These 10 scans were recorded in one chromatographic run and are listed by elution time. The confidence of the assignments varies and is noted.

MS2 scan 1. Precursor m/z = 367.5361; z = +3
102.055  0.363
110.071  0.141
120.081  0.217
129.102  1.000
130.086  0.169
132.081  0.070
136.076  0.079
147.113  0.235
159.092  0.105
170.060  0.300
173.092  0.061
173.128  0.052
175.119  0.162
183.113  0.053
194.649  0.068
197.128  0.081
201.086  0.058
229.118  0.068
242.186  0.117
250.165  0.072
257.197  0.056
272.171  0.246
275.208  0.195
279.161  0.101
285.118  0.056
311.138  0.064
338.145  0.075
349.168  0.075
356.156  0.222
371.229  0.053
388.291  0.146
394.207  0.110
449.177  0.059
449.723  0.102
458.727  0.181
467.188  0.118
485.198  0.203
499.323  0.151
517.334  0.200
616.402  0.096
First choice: GS[Dehydrated]GTAEVELKK - 35%; else GSGT[Dehydrated]AEVELKK - 30%; else GSGTAE[Dehydrated]VELKK - 20%
Precursor neutral mass: 1099.586 Da
Ions assigned under the best match: 147.113 [y1 +K], 275.208 [y2 +K], 388.291 [y3 +L], 194.649 [y3²⁺], 517.334 [y4 +E], 616.402 [y5 +V], 285.118 [b4], 356.156 [b5 +A], 485.198 [b6 +E], 129.102 [y1-H2O], 130.086 [y1-NH3], 257.197 [y2-H2O], 499.323 [y4-H2O], 250.165 [y4-H2O²⁺], 338.145 [b5-H2O], 467.188 [b6-H2O], 371.229 [ELK internal], 102.055 [imm E]

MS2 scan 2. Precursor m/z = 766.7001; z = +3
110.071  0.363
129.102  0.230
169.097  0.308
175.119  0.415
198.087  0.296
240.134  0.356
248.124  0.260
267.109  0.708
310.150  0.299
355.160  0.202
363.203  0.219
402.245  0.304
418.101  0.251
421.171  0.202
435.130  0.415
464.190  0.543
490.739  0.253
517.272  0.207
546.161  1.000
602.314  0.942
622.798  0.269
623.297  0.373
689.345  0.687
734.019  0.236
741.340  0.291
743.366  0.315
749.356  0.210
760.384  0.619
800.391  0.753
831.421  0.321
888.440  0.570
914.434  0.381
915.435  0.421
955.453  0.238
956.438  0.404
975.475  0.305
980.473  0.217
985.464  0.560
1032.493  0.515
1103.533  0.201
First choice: GSAPAADKEEPAAAGSGAASPSAAEK - 90%
Modifications: none | Formula: C94H152N28O39 | Mass error: +0.6 ppm | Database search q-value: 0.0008 | Precursor neutral mass: 2297.078 Da
Ions assigned: 602.314 [y6], 689.345 [y7 +S], 760.384 [y8 +A], 831.421 [y9 +A], 888.440 [y10 +G], 975.475 [y11 +S], 1032.493 [y12 +G], 1103.533 [y13 +A], 956.438 [b10], 129.102 [y1-H2O], 743.366 [y8-NH3], 198.087 [b3-H2O], 240.134 [APA internal], 355.160 [PAAD internal]

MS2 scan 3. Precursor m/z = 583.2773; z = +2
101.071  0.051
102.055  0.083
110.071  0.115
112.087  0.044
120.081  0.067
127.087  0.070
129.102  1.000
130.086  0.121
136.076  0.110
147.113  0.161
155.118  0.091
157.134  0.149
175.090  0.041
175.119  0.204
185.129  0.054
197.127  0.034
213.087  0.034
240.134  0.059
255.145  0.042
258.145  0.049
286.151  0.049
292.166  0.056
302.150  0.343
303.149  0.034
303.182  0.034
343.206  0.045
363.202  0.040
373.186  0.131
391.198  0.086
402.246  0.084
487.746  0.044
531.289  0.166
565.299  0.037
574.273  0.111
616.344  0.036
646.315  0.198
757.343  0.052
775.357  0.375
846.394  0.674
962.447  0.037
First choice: [Formyl]-YKAEDEVQR - 90%
Modifications: formylation on the N-terminus | Formula: C49H76N14O19 | Mass error: -0.9 ppm | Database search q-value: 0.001 | Precursor neutral mass: 1164.540 Da
Ions assigned: 175.119 [y1 +R], 402.246 [y3 +VQ], 531.289 [y4 +E], 646.315 [y5 +D], 775.357 [y6 +E], 846.394 [y7 +A], 487.746 [y8²⁺ +K], 391.198 [b3 +[Formyl]-YKA], 286.151 [y2-NH3], 757.343 [y6-H2O], 302.150 [b2-H2O], 373.186 [b3-H2O], 292.166 [a2], 363.202 [a3], 574.273 [precursor-H2O²⁺], 101.071 [imm Q], 102.055 [imm E], 112.087 [imm R-NH3], 136.076 [imm Y]

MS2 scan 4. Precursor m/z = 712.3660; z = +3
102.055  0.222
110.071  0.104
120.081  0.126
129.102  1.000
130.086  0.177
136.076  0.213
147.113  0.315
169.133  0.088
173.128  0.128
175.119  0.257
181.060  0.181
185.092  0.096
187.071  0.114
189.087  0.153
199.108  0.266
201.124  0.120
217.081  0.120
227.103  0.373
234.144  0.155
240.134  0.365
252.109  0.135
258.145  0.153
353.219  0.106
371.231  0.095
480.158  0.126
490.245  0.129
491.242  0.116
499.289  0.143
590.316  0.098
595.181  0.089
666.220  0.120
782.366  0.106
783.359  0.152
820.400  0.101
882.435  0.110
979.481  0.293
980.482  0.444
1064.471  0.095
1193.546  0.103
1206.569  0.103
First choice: EKLSILEKEDETEVQESK at M+1 - 99%
Modifications: none | Formula: C90H152N22O37 | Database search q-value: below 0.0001 | Precursor neutral mass: 2134.076 Da (M+1 peak)
Ions assigned: 147.113 [y1 +K], 234.144 [y2 +S], 491.242 [y4 +QE], 590.316 [y5 +V], 820.400 [y7 +TE], 1064.471 [y9 +DE], 782.366 [y13²⁺], 882.435 [y15²⁺ +SI], 258.145 [b2 +EK], 371.231 [b3 +L], 129.102 [y1-H2O], 130.086 [y1-NH3], 240.134 [b2-H2O], 353.219 [b3-H2O], 102.055 [a1]

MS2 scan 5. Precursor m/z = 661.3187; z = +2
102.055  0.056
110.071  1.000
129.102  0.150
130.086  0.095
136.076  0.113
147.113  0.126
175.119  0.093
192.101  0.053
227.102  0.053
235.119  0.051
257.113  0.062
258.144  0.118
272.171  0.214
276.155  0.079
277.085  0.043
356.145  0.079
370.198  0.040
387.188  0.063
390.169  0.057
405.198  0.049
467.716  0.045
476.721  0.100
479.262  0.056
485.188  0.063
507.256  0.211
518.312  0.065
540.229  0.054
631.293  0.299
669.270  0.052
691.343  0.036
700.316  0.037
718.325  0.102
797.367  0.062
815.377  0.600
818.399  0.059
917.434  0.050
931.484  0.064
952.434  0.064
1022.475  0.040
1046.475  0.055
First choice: [Formyl]-DLLHPSPEEEK - 85%
Modifications: formylation on the N-terminus | Formula: C57H88N14O22 | Mass error: +2.3 ppm | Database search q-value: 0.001 | Precursor neutral mass: 1320.623 Da
Ions assigned: 147.113 [y1 +K], 276.155 [y2 +E], 405.198 [y3 +E], 631.293 [y5 +PE], 718.325 [y6 +S], 815.377 [y7 +P], 952.434 [y8 +H], 476.721 [y8²⁺], 257.113 [b2 +[Formyl]-DL], 370.198 [b3 +L], 507.256 [b4 +H], 691.343 [b6 +PS], 917.434 [b8 +PE], 1046.475 [b9 +E], 129.102 [y1-H2O], 130.086 [y1-NH3], 258.144 [y2-H2O], 387.188 [y3-H2O], 700.316 [y6-H2O], 797.367 [y7-H2O], 467.716 [y8-H2O²⁺], 479.262 [a4], 227.102 [PE internal], 235.119 [HP internal], 356.145 [PEE internal], 485.188 [PEEE internal], 540.229 [PSPEE internal], 669.270 [PSPEEE internal], 102.055 [imm E], 110.071 [imm H]

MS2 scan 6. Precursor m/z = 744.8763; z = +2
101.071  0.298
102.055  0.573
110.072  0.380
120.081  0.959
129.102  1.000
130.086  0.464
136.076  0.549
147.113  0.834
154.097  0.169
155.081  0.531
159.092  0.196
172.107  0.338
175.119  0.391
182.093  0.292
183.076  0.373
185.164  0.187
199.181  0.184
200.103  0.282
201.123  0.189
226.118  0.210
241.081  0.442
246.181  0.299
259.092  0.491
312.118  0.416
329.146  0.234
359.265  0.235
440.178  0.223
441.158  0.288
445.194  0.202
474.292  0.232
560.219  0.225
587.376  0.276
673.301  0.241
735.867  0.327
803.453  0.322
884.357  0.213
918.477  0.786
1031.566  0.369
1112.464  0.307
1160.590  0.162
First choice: QAEEIDTDLDLVK - 99%
Modifications: none | Formula: C63H105N15O26 | Mass error: +1.7 ppm | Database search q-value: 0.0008 | Precursor neutral mass: 1487.738 Da
Ions assigned: 147.113 [y1 +K], 246.181 [y2 +V], 359.265 [y3 +L], 474.292 [y4 +D], 587.376 [y5 +L], 803.453 [y7 +TD], 918.477 [y8 +D], 1031.566 [y9 +I], 200.103 [b2 +QA], 329.146 [b3 +E], 129.102 [y1-H2O], 130.086 [y1-NH3], 182.093 [b2-H2O], 183.076 [b2-NH3], 312.118 [b3-NH3], 440.178 [b4-H2O], 441.158 [b4-NH3], 884.357 [b8-H2O], 1112.464 [b10-H2O], 101.071 [a1], 172.107 [a2], 735.867 [precursor-H2O²⁺], 241.081 [EE-H2O internal], 259.092 [EE internal], 445.194 [IDTD internal], 102.055 [imm E]

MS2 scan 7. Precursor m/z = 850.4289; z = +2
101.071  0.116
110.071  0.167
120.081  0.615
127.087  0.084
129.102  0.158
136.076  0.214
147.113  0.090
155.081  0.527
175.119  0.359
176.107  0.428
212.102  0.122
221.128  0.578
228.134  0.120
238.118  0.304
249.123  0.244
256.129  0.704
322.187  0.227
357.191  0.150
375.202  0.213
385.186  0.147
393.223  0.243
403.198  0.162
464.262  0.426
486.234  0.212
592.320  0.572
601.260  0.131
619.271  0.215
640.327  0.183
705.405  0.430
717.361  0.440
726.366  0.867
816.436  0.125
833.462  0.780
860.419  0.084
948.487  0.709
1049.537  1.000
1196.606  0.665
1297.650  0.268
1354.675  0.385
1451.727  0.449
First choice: FTPGTFTN[Deamidated]QIQAAFR - 99%
Modifications: deamidation on N8 | Formula: C78H114N20O23 | Mass error: +3.9 ppm | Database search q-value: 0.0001 | Precursor neutral mass: 1698.843 Da
Ions assigned: 175.119 [y1 +R], 322.187 [y2 +F], 393.223 [y3 +A], 464.262 [y4 +A], 592.320 [y5 +Q], 705.405 [y6 +I], 833.462 [y7 +Q], 948.487 [y8 +N[Deamidated]], 1049.537 [y9 +T], 1196.606 [y10 +F], 1297.650 [y11 +T], 1354.675 [y12 +G], 1451.727 [y13 +P], 726.366 [y13²⁺], 249.123 [b2 +FT], 403.198 [b4 +PG], 816.436 [y7-NH3], 640.327 [y11-H2O²⁺], 717.361 [y13-H2O²⁺], 385.186 [b4-H2O], 486.234 [b5-H2O], 221.128 [a2], 375.202 [a4], 127.087 [PG-CO internal], 155.081 [PG internal], 238.118 [TPG-H2O internal], 256.129 [TPG internal], 619.271 [PGTFTN[Deamidated] internal], 101.071 [imm Q], 120.081 [imm F]

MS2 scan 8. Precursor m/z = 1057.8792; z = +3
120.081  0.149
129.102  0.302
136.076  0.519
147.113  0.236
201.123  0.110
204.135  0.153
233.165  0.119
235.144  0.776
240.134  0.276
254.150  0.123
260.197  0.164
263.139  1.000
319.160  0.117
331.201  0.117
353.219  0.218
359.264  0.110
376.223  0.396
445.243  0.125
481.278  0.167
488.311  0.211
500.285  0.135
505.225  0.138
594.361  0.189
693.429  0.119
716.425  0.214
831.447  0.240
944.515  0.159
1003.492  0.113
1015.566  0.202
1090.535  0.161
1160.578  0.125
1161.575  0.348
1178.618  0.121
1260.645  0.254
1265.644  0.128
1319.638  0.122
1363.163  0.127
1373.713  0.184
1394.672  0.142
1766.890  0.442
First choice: VYLASLETLDN[Deamidated]GKPFQESYALDLDEVIK - 65%; else VYLASLETLDNGKPFQESYALDLDEVIK at M+1 - 35%
Precursor neutral mass: 3170.616 Da
Ions assigned under the best match: 147.113 [y1 +K], 260.197 [y2 +I], 359.264 [y3 +V], 488.311 [y4 +E], 716.425 [y6 +LD], 831.447 [y7 +D], 944.515 [y8 +L], 1015.566 [y9 +A], 1178.618 [y10 +Y], 1265.644 [y11 +S], 1766.890 [y15], 1319.638 [y23²⁺], 1363.163 [y24²⁺ +S], 263.139 [b2 +VY], 376.223 [b3 +L], 129.102 [y1-H2O], 235.144 [a2], 201.123 [SL internal], 120.081 [imm F], 136.076 [imm Y]

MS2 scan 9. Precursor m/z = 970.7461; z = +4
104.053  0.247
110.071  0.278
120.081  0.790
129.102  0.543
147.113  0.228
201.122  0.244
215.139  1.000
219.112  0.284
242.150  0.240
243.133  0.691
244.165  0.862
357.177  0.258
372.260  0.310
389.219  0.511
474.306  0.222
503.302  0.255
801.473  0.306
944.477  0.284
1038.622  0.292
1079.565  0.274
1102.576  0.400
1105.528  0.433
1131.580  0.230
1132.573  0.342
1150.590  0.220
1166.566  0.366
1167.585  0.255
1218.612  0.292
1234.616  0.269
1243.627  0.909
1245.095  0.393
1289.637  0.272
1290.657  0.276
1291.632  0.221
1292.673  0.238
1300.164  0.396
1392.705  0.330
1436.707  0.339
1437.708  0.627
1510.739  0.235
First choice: EIIQDVTLHDLDVANARPQGGQDILSMM[Oxidation]GQLMKPK at M+2 - 50%; else EIIQDVTLHDLDVANARPQGGQDILSM[Oxidation]MGQLMKPK at M+2 - 35%
Precursor neutral mass: 3878.955 Da (M+2 peak)
Ions assigned under the best match: 147.113 [y1 +K], 244.165 [y2 +P], 372.260 [y3 +K], 503.302 [y4 +M], 801.473 [y7 +GQL], 1166.566 [y10 +SMM[Oxidation]], 243.133 [b2 +EI], 1392.705 [b12], 1243.627 [b23²⁺], 1300.164 [b24²⁺ +I], 129.102 [y1-H2O], 1102.576 [y10-CH4SO], 1234.616 [b23-H2O²⁺], 1291.632 [b24-NH3²⁺], 215.139 [a2], 201.122 [VT internal], 242.150 [IQ internal], 357.177 [IQD internal], 104.053 [imm M], 110.071 [imm H]

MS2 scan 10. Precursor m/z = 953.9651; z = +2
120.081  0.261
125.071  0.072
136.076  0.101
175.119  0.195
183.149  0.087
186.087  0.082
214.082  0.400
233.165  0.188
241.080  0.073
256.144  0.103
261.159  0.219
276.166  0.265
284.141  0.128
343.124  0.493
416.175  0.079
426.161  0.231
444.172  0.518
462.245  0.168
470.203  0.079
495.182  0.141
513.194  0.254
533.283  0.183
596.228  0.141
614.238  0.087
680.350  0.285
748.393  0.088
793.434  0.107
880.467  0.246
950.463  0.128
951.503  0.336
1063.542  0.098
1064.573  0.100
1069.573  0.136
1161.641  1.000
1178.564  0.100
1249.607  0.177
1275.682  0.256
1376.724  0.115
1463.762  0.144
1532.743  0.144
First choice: [Formyl]-GQETSTNPIASIFAWTR - 90%
Modifications: formylation on the N-terminus | Formula: C84H127N23O28 | Mass error: -3.4 ppm | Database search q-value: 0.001 | Precursor neutral mass: 1905.916 Da
Ions assigned: 175.119 [y1 +R], 276.166 [y2 +T], 462.245 [y3 +W], 533.283 [y4 +A], 680.350 [y5 +F], 793.434 [y6 +I], 880.467 [y7 +S], 951.503 [y8 +A], 1161.641 [y10 +PI], 1275.682 [y11 +N], 1376.724 [y12 +T], 1463.762 [y13 +S], 214.082 [b2 +[Formyl]-GQ], 343.124 [b3 +E], 444.172 [b4 +T], 426.161 [b4-H2O], 513.194 [b5-H2O], 614.238 [b6-H2O], 186.087 [a2], 416.175 [a4], 233.165 [IF-CO internal], 261.159 [IF internal], 120.081 [imm F]

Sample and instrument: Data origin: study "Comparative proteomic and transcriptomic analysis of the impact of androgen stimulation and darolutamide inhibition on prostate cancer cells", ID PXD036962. Species of origin: Homo sapiens. Recorded for this sample: strain: VCaP; material: prostate cancer cell line. The enzyme used for digestion was trypsin. Precursors were fragmented using HCD; instrument: Q Exactive Plus.